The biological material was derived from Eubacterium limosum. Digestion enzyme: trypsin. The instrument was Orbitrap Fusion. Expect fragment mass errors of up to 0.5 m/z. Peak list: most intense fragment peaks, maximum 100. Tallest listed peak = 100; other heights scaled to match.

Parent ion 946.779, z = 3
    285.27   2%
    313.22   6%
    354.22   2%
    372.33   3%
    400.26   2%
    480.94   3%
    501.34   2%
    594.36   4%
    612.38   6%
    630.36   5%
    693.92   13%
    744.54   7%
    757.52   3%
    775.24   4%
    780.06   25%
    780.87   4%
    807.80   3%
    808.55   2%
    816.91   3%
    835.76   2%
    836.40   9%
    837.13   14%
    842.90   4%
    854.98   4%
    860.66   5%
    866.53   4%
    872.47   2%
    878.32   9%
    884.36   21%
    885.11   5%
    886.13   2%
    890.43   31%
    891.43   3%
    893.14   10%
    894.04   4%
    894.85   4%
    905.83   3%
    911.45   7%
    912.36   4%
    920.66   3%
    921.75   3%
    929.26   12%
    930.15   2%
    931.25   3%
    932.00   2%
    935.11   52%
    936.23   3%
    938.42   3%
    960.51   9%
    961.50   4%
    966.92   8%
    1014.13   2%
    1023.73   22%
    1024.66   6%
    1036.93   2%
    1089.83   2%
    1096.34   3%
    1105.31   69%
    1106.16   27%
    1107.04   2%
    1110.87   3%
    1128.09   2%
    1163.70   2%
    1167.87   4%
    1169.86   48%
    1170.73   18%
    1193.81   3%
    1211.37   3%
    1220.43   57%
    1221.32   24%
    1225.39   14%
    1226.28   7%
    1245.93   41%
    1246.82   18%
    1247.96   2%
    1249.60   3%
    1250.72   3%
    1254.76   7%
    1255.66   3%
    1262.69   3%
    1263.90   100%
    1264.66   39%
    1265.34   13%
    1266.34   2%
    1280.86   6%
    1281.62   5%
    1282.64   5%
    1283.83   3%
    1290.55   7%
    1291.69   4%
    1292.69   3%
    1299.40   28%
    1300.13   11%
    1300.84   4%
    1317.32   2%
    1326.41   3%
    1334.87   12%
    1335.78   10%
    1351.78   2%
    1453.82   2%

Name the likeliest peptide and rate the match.
GLAASTEYNFILATHC(+57.02)EPETETVER - very high, 99%

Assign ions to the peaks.
ion	m/z
b4	313.22
b5	400.26
b6	501.34
b7-18	612.38
b7	630.36
y11(2+)	693.92
y12(2+)	744.54
y13(2+)	780.06
y14(2+)	836.40
y23(3+) or b9-17	890.43
y15(2+)	893.14
y8	960.51
y8 13C	961.50
y17(2+)	1023.73
y18(2+)	1105.31
y19(2+)	1169.86
y20(2+)	1220.43
y10	1249.60
y10 13C	1250.72
y21(2+)	1263.90
y22(2+)	1299.40
y23(2+)	1334.87
b13	1351.78

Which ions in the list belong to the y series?
y8, y10, y11, y12, y13, y14, y15, y17, y18, y19, y20, y21, y22 and y23.